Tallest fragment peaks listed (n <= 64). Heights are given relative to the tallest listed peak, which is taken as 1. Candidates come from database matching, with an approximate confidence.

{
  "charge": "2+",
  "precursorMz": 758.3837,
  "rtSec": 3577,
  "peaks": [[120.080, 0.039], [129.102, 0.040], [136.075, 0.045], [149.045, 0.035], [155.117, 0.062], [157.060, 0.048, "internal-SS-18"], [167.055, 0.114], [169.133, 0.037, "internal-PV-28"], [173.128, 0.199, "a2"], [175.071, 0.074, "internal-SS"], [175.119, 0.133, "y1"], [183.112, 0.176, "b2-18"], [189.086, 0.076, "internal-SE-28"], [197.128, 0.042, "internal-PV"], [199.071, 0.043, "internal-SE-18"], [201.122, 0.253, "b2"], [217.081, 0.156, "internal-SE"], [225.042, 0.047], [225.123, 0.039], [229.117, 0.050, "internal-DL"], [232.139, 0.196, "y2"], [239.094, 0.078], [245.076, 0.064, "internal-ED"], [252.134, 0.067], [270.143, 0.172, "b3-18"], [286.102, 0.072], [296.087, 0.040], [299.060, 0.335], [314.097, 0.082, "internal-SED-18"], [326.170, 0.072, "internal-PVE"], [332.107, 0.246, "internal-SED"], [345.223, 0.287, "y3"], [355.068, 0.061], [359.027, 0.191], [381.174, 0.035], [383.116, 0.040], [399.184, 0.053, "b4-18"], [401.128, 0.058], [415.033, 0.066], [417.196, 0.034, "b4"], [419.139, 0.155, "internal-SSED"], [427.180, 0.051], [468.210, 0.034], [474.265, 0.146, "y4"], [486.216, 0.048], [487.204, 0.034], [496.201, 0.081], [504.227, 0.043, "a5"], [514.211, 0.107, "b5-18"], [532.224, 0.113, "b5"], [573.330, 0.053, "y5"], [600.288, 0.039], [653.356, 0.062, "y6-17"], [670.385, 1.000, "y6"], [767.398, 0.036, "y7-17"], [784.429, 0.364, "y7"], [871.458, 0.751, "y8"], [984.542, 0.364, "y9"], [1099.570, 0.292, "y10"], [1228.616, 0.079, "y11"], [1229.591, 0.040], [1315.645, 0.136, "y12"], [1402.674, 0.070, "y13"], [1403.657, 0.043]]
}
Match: LSSEDLSNPVELGR (confidence 99%)
Modifications: none
Calculated mass: 1514.7577 Da
Cleavages seen: 13 of 13
Taxon: Nitrospira moscoviensis
Observed mass: 1514.753 Da
Residues the ladder does not order: none

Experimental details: Source species: Nitrospira moscoviensis. Peptides were generated by digestion with trypsin. Spectrometer: Q Exactive.